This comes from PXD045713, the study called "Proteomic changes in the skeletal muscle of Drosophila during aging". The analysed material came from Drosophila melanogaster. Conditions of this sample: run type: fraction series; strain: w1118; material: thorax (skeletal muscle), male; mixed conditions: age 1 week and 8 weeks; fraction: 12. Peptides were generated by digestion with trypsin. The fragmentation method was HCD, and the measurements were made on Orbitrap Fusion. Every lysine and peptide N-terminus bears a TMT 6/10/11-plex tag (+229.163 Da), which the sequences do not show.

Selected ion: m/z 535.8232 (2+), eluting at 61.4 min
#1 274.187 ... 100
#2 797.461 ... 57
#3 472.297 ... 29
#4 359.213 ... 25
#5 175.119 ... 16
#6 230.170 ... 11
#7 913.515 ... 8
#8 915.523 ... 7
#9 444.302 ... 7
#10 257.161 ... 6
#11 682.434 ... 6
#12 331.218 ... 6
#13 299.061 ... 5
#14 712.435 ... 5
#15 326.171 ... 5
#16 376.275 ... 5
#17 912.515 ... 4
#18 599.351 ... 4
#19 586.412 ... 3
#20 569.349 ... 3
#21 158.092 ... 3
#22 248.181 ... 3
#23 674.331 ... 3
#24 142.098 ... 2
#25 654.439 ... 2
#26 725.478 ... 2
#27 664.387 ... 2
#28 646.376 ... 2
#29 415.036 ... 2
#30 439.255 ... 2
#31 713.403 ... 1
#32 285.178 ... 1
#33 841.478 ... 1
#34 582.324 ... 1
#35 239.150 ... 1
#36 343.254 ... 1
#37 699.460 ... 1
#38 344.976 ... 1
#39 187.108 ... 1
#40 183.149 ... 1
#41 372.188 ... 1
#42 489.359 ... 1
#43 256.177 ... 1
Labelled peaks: 175.119: y1+; 274.187: y2+; 599.351: y5+; 712.435: y6+; 359.213: b1+; 472.297: b2+; 569.349: b3+; 682.434: b4+; 797.461: b5+; 158.092: y1-NH3+; 256.177: y2-H2O+; 257.161: y2-NH3+; 372.188: y3-NH3+; 582.324: y5-NH3+; 331.218: a1+; 444.302: a2+; 654.439: a4+; 326.171: int PLD; 439.255: int LPLD; 230.170: tag ion
Interpretation: ELPLDVR
Assignment confidence: 99%
Not ruled out: none in contention
PTMs: only the fixed ones
Calculated monoisotopic mass: 1069.6334 Da
Precursor error: -1.5 ppm
Intensity explained: 83%
Cleavages seen: 6 of 6
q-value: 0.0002
From protein: Patj homolog (Patj, Q9NB04)
Residues: 635-641
Organism: Drosophila melanogaster
Order not fixed by the main ion series: none